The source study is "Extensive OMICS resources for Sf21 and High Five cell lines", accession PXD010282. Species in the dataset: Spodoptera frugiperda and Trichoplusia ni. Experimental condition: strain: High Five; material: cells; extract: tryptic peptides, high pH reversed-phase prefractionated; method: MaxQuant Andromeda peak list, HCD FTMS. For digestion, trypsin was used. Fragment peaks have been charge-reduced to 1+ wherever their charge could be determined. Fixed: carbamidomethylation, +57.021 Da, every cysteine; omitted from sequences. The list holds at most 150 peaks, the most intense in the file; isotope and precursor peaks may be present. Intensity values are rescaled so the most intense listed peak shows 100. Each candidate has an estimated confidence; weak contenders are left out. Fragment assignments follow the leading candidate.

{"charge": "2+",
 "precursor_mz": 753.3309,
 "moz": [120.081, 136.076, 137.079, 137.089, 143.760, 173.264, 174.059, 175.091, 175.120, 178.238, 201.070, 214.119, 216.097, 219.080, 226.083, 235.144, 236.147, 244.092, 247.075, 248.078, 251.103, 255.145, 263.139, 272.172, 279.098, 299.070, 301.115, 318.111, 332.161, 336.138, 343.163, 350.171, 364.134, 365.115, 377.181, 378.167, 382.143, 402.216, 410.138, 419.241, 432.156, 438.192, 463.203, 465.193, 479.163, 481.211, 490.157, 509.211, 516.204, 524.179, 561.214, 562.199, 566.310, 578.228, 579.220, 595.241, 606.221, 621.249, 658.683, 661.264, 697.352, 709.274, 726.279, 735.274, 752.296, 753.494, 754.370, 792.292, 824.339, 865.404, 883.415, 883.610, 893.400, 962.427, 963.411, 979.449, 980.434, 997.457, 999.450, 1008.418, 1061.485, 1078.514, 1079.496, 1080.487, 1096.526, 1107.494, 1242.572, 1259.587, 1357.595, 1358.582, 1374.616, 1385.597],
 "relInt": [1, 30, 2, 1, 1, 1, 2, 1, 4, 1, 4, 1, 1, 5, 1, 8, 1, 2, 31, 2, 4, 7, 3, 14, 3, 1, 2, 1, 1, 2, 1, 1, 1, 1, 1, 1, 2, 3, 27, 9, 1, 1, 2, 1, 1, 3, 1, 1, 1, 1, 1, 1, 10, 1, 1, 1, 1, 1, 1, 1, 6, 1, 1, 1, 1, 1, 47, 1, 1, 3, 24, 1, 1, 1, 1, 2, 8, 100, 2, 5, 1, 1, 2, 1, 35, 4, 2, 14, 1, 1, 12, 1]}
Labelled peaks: 175.12 y1 | 272.17 y2 | 419.24 y3 | 566.31 y4 | 697.35 y5 | 883.42 y7 | 997.46 y8 | 1096.53 y9 | 1259.59 y10 | 1374.62 y11 | 247.08 b2 | 410.14 b3 | 509.21 b4 | 255.15 y2-NH3 | 402.22 y3-NH3 | 865.40 y7-H2O | 979.45 y8-H2O | 980.43 y8-NH3 | 1078.51 y9-H2O | 1079.50 y9-NH3 | 1242.57 y10-NH3 | 1357.60 y11-NH3 | 606.22 b5-NH3 | 792.29 b7-NH3 | 219.08 a2 | 382.14 a3 | 481.21 a4 | 214.12 int. VN | 216.10 int. NE-CO | 226.08 int. NE-H2O | 235.14 int. YV-CO | 244.09 int. NE | 251.10 int. DY-CO | 263.14 int. YV | 279.10 int. DY | 301.12 int. NEG | 318.11 int. EGM | 336.14 int. GMF | 343.16 int. VNE | 377.18 int. YVN | 378.17 int. DYV | 432.16 int. NEGM | 120.08 imm. F | 136.08 imm. Y | 137.08 imm. Y iso1 | 236.15 int. YV-CO iso1 | 248.08 b2 iso1
First choice: MDYVNEGMFFPR
Estimated confidence: firm
PTMs: none
Monoisotopic mass: 1504.6479 Da
Mass error: -0.4 ppm
Intensity explained: 82%
Protein match: Motile sperm domain-containing protein 2-like (LOC113508904, A0A7E5X5J5)
Location: 76-87
Neutral mass: 1504.647 Da
Residues the ladder does not order: E6-G7